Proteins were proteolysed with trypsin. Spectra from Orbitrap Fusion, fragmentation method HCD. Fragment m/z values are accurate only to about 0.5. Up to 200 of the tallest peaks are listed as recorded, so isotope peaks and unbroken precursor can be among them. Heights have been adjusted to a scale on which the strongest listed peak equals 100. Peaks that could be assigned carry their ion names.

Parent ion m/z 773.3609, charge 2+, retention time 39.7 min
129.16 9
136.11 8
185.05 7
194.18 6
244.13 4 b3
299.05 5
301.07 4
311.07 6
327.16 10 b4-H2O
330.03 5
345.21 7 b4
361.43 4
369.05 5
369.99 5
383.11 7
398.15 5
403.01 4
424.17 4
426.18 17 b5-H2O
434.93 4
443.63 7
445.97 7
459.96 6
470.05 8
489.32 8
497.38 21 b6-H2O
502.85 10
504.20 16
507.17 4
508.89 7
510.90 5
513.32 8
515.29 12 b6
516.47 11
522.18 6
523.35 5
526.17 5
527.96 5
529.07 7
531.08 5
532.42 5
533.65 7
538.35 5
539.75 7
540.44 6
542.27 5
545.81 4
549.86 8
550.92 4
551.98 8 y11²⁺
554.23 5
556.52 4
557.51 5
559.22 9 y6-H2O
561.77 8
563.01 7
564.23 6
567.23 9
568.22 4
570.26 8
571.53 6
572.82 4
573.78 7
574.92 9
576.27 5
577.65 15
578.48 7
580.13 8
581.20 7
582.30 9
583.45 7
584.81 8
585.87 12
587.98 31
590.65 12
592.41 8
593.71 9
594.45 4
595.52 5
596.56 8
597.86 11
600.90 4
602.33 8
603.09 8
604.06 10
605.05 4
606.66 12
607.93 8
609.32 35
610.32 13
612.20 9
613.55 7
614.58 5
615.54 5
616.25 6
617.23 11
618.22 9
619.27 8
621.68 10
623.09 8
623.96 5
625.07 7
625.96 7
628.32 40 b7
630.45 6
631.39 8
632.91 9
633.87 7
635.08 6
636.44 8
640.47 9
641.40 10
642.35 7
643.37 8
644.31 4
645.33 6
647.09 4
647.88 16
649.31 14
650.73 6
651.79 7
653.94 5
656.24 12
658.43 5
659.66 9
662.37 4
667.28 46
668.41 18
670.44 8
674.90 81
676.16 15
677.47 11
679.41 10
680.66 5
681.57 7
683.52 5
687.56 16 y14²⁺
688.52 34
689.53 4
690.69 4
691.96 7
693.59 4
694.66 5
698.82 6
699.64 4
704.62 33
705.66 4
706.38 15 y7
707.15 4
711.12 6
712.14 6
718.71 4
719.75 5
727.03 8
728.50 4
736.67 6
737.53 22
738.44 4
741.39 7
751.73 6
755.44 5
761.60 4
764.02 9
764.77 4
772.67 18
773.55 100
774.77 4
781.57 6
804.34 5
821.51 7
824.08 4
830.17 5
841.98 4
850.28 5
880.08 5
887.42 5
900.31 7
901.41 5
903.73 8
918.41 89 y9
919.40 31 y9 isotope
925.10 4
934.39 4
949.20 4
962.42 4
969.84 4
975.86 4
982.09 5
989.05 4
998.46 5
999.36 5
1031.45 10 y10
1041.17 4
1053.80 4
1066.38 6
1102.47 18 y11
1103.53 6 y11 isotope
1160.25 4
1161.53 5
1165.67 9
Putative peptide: DGATVAIPN(+0.98)EGSNSGR (probable, 95%)
PTMs: deamidation on N9; Theoretical neutral mass: 1544.7067 Da; Mass error: +0.4 ppm; Explained intensity: 17%; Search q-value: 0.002; Neutral mass: 1544.707 Da